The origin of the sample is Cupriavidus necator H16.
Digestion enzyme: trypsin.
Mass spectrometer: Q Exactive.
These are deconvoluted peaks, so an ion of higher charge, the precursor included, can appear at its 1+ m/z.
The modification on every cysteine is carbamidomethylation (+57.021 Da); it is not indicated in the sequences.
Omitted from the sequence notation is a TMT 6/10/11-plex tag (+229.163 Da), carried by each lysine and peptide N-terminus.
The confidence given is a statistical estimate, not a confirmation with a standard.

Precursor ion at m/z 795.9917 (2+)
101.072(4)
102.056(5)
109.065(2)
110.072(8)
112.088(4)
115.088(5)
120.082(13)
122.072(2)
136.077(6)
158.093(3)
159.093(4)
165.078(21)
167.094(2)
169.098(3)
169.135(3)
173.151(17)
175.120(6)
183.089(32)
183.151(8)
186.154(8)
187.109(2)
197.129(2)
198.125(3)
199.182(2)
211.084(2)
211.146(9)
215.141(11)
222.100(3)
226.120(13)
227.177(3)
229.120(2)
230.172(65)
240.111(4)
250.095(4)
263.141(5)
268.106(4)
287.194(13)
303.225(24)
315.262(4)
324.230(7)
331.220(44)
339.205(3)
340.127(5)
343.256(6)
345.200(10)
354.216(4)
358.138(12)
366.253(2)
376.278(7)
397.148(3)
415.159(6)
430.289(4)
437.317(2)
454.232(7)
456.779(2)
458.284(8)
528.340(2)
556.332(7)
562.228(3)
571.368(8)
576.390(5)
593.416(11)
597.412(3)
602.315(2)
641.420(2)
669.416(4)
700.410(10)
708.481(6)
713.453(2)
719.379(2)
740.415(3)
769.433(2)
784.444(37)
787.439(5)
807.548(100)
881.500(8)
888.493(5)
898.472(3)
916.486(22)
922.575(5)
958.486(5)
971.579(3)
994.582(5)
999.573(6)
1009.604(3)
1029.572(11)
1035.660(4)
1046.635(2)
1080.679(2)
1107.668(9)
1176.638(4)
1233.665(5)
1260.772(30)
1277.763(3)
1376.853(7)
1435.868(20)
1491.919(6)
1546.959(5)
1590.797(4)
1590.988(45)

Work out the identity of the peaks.
215.141  y2
597.412  y5
807.548  y7
922.575  y8
1035.660  y9
1260.772  y11
331.220  b1
556.332  b3
669.416  b4
784.444  b5
881.500  b6
994.582  b7
1107.668  b8
1376.853  b10
197.129  y2-H2O
354.216  y3-NH3
303.225  a1
528.340  a3
641.420  a4
1590.988  precursor
324.230  internal PIL
339.205  internal PQI
437.317  internal PILL
454.232  internal PQID
593.416  internal PILLR
101.072  immonium Q
112.088  immonium R-NH3
230.172  whole tag

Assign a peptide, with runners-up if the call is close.
TPQIDPILLRPV
Confidence in the match: 99%

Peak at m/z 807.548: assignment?
The signal at m/z 807.548 corresponds to y7, namely the last 7 residues (PILLRPV), charge 1+.

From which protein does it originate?
DNA-directed RNA polymerase subunit alpha (rpoA, Q0K645), residues 244 to 255.